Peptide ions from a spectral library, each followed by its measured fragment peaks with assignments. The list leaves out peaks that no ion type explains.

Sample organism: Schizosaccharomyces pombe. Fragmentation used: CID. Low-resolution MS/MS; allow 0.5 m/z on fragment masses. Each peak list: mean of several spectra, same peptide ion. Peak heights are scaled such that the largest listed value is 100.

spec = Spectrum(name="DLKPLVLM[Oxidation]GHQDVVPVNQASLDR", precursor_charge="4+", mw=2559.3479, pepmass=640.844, ions=[(402.3, 4, "y7++"), (490.3, 17, "y4+"), (500.3, 37, "y9++"), (561.3, 13, "y5+"), (667.6, 22, "b18+++"), (682.6, 4, "b12++"), (689.4, 5, "y6+"), (691.3, 43, "b19+++"), (732.1, 23, "b13++"), (781.7, 100, "b14++"), (803.4, 8, "y7+"), (818.1, 9, "y15++"), (879.7, 20, "b16++"), (999.5, 9, "y9+")])
Conf.: very high, 99%

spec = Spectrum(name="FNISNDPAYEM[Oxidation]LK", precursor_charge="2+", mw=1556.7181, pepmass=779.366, ions=[(262.2, 15, "b2+"), (375.2, 7, "b3+"), (407.4, 8, "y3+"), (536.4, 20, "y4+"), (537.3, 7, "y4+ isotope"), (648.9, 22, "y11++"), (674.3, 17, "b6-NH3+"), (691.3, 31, "b6+"), (699.4, 17, "y5+"), (753.3, 9, "y6-NH3+"), (859.5, 7, "b8+"), (867.5, 100, "y7+"), (868.4, 23, "y7+ isotope"), (982.5, 31, "y8+"), (983.5, 9, "y8+ isotope"), (1005.5, 8, "b9-NH3+"), (1022.4, 8, "b9+"), (1096.5, 24, "y9+"), (1183.4, 63, "y10+"), (1184.5, 22, "y10+ isotope"), (1296.5, 13, "y11+")])
Conf.: very high, 99%

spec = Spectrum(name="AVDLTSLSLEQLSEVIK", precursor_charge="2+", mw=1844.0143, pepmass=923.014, ions=[(359.4, 15, "y3+"), (488.4, 60, "y4+"), (575.4, 43, "y5+"), (664.3, 13, "y12-H2O++"), (682.4, 22, "b7-H2O+"), (688.5, 16, "y6+"), (700.3, 17, "b7+"), (769.5, 13, "b8-H2O+"), (787.4, 12, "b8+"), (816.4, 30, "y7+"), (882.6, 22, "b9-H2O+"), (900.3, 17, "b9+"), (945.6, 57, "y8+"), (1011.4, 14, "b10-H2O+"), (1029.4, 17, "b10+"), (1058.5, 28, "y9+"), (1145.5, 73, "y10+"), (1146.5, 28, "y10+ isotope"), (1258.7, 16, "y11+"), (1270.7, 40, "b12+"), (1339.6, 25, "b13-H2O+"), (1345.8, 22, "y12+"), (1357.6, 100, "b13+"), (1358.7, 20, "b13+ isotope"), (1468.7, 25, "b14-H2O+"), (1486.6, 47, "b14+"), (1487.6, 12, "b14+ isotope"), (1585.7, 28, "b15+"), (1698.8, 88, "b16+"), (1699.9, 26, "b16+ isotope")])
Conf.: very high, 99%

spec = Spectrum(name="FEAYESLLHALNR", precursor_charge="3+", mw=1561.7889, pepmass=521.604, ions=[(249.1, 8, "a2+"), (277.0, 10, "b2+"), (348.2, 2, "b3+"), (462.4, 2, "y8++"), (473.4, 3, "y4+"), (511.3, 3, "b4+"), (608.6, 12, "y10++"), (610.3, 3, "y5+"), (644.1, 100, "y11++"), (708.6, 6, "y12++")])
Conf.: very high, 99%